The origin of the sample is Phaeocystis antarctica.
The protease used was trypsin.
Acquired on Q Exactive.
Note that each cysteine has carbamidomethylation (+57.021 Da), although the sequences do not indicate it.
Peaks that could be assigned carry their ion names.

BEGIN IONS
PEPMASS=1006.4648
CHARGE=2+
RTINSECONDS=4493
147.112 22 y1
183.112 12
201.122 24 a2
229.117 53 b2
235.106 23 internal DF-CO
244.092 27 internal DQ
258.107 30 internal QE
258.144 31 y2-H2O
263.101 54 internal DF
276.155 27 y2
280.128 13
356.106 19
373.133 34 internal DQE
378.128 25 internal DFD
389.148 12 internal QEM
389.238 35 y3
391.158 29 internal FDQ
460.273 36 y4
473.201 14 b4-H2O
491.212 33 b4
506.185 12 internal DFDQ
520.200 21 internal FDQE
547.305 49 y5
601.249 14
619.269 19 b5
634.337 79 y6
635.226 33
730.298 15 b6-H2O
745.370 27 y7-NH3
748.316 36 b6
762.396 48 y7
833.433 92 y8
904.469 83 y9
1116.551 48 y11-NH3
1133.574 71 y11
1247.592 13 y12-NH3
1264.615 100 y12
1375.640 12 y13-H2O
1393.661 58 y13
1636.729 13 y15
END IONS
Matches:
#1 LDFDQEMQTAAQSSALEK (very strong, 99%)
Modifications: none
Chemical formula: C84H134N22O33S
Calculated mass: 2010.9204 Da
Precursor mass error: -2.7 ppm
Intensity explained: 93%
Bonds covered: 15 of 17
Organism: Phaeocystis antarctica
Peptide ends: one end was not made by the enzyme